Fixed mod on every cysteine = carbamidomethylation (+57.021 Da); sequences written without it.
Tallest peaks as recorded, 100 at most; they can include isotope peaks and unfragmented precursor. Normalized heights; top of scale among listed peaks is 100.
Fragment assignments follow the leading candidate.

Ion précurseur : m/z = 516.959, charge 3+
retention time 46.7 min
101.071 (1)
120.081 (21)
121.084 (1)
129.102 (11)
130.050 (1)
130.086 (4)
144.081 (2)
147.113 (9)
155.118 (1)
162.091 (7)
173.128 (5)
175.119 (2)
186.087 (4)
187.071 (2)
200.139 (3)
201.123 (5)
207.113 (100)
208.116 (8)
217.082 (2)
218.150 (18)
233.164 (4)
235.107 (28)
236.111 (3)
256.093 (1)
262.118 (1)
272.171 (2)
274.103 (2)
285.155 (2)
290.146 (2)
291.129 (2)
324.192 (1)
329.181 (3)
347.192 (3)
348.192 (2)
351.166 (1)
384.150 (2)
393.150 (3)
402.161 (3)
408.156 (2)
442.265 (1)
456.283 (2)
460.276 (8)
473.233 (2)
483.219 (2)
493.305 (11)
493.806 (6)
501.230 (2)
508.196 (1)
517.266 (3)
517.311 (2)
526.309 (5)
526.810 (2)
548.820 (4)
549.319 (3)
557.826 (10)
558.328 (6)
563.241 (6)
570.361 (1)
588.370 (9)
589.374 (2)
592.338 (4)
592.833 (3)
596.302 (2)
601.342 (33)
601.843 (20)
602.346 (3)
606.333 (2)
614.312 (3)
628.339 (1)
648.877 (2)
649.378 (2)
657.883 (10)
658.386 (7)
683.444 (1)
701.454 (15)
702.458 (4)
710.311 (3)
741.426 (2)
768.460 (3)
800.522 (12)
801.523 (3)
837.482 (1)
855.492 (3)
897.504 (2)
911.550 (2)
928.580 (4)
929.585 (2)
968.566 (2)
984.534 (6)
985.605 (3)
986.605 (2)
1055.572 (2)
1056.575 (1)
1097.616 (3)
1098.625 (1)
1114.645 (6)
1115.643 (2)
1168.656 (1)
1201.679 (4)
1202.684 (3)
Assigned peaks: 101.071 is imm Q | 120.081 is imm F | 121.084 is imm F isotope | 129.102 is y1-18 | 130.086 is y1-17 | 147.113 is y1 | 186.087 is internal GQ | 187.071 is internal Q[+0.9840]G | 200.139 is y2-18 | 201.123 is y2-17 | 207.113 is a2 | 208.116 is a2 isotope | 217.082 is internal SQ[+0.9840] | 218.150 is y2 | 235.107 is b2 | 236.111 is b2 isotope | 256.093 is internal SQ[+0.9840]G-18 | 274.103 is internal SQ[+0.9840]G | 285.155 is internal GQV | 329.181 is y3-18 | 347.192 is y3 | 348.192 is internal FLS | 402.161 is internal SQ[+0.9840]GQ | 442.265 is y4-18 | 456.283 is y8-17^2+ | 460.276 is y4 | 493.305 is y9^2+ | 493.806 is y9^2+ isotope | 548.820 is y10-18^2+ | 549.319 is y10-18^2+ isotope | 557.826 is y10^2+ | 558.328 is y10^2+ isotope | 570.361 is y5-18 | 588.370 is y5 | 589.374 is y5 isotope | 592.338 is y11-18^2+ | 601.342 is y11^2+ | 601.843 is y11^2+ isotope | 602.346 is y11^2+ 2nd isotope | 648.877 is y12-18^2+ | 649.378 is y12-18^2+ isotope | 657.883 is y12^2+ | 658.386 is y12^2+ isotope | 683.444 is y6-18 | 701.454 is y6 | 702.458 is y6 isotope | 800.522 is y7 | 801.523 is y7 isotope | 911.550 is y8-17 | 928.580 is y8 | 929.585 is y8 isotope | 985.605 is y9 | 986.605 is y9 isotope | 1097.616 is y10-17 | 1098.625 is y10-17 isotope | 1114.645 is y10 | 1115.643 is y10 isotope | 1201.679 is y11 | 1202.684 is y11 isotope
Leading candidate: SFLSQ[+0.9840]GQVLKLEAK
Estimated confidence: 0.99
Elemental formula: C70H117N17O22; Intensity explained: 81%; Species: Homo sapiens; Precursor neutral mass: 1547.855 Da; Residues whose order the peaks leave open: S1-F2

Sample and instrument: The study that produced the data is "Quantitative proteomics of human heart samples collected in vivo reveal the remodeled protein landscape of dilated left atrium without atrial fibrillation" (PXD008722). Sample origin: Homo sapiens. Experimental condition: material: right atrium biopsy; clinical group: mitral valve regurgitation; fraction: 1. Proteolytic enzyme: trypsin. Mass spectrometer Q Exactive, fragmentation HCD.